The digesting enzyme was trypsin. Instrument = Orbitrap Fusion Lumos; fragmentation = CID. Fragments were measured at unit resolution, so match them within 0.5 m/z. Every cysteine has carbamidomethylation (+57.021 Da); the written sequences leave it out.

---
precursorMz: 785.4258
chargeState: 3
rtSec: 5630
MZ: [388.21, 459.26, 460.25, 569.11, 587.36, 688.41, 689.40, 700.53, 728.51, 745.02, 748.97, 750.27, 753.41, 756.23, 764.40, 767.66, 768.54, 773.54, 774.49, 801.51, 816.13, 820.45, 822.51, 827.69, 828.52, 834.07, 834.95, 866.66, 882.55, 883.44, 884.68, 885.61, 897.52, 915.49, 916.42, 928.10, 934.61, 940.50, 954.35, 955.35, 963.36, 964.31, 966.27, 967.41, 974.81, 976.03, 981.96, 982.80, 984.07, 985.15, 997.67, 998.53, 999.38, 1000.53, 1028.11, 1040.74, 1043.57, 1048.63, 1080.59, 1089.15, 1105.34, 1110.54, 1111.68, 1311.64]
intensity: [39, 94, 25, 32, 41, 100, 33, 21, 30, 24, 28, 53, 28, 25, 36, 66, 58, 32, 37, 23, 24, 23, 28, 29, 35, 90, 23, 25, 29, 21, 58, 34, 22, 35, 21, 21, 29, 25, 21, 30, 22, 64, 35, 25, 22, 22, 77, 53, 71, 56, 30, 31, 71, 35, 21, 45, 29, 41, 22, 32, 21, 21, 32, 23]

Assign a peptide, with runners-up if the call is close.
EEVAGTLEAVQAIQNITQALQK
Confidence: 0.99

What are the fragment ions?
388.21 (y3), 459.26 (y4), 587.36 (y5), 688.41 (y6), 801.51 (y7), 915.49 (y8), 1043.57 (y9), 963.36 (y18(2+)), 1048.63 (y20(2+)), 1311.64 (b13), 834.07 (b16(2+)), 984.07 (b19(2+)), 1040.74 (b20(2+)), 897.52 (y8-H2O), 1110.54 (b11-NH3), 884.68 (y16(2+) or b17(2+)), 999.38 (b10 or y19(2+)), 460.25 (y4 iso1), 689.40 (y6 iso1), 916.42 (y8 iso1)

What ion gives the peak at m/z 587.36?
m/z 587.36 is assigned as y5, that is, the last 5 residues (QALQK), charge 1+.

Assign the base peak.
That peak, m/z 688.41, is y6: the last 6 residues (TQALQK), charge 1+.

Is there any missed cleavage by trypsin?
Count: 0.